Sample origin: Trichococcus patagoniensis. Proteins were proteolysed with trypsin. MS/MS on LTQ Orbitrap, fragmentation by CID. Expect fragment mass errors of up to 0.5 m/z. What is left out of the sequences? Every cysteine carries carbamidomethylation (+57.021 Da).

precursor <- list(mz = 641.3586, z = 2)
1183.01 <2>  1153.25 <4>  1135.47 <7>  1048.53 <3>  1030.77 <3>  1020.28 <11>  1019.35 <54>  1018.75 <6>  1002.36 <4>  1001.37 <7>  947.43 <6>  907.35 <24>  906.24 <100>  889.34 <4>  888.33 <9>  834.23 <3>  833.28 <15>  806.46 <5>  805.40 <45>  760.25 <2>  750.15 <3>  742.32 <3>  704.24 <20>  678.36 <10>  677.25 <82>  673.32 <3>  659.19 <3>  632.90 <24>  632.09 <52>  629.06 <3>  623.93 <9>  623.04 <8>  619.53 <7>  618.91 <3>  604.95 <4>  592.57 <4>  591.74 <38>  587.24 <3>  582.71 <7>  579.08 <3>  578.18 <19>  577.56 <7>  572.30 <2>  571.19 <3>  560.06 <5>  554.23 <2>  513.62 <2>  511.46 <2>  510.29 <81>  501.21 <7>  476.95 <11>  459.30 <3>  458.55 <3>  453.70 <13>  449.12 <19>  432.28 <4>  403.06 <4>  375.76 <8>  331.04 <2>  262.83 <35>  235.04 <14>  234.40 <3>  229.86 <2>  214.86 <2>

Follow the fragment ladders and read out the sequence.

The neutral mass calculated from the precursor m/z 641.3586 and charge 2+ is 1280.703 Da.

Starting from water plus a proton (19.018), the y series reads from the C-terminus:
y(n) 578.18: +559.16 = a gap, not read here
y(n) 677.25: +99.07 = V
y(n) 805.40: +128.15 = K/Q
y(n) 906.24: +100.84 = T
y(n) 1019.35: +113.11 = L/I
Spacing between the final y ion and MH+: 262.36 = possibly D + F, or D + M(+15.99), or M + M, or V + Y (order not shown)

The b ions, taken from the N-terminus, build up from a proton (1.007):
b2 262.83: +261.82 = possibly D + F, or D + M(+15.99), or M + M, or V + Y (order not shown)
b3 375.76: +112.93 = L/I
b4 476.95: +101.19 = T
b6 704.24: +227.29 = possibly A + R, or K/Q + V, or L/I + N (order not shown)
b7 833.28: +129.04 = E
b8 947.43: +114.15 = N
b9 1048.53: +101.10 = T
b10 1135.47: +86.94 = S
Final b -> MH+ less water: 128.23 = K/Q

Together the steps give <261.82>LT(K/Q)VENTS(K/Q), with each open stretch written as its mass. L is written for L/I.

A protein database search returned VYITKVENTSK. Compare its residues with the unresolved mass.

- VY: calculated 262.132, observed 261.82
Peptide mass: 1280.698 Da (calculated).

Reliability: confident
Peak assignments:
235.04,a2
262.83,b2
375.76,b3
403.06,y7²⁺
449.12,y4 or a4
453.70,y8²⁺
476.95,b4
510.29,y9²⁺
560.06,y5-H2O
578.18,y5
579.08,y5 isotope
587.24,b5-H2O
591.74,y10²⁺
632.09,precursor-H2O²⁺
659.19,y6-H2O
677.25,y6
678.36,y6 isotope
704.24,b6
805.40,y7
806.46,y7 isotope
833.28,b7
834.23,b7 isotope
888.33,y8-H2O
906.24,y8
907.35,y8 isotope
947.43,b8
1001.37,y9-H2O
1019.35,y9
1020.28,y9 isotope
1048.53,b9
1135.47,b10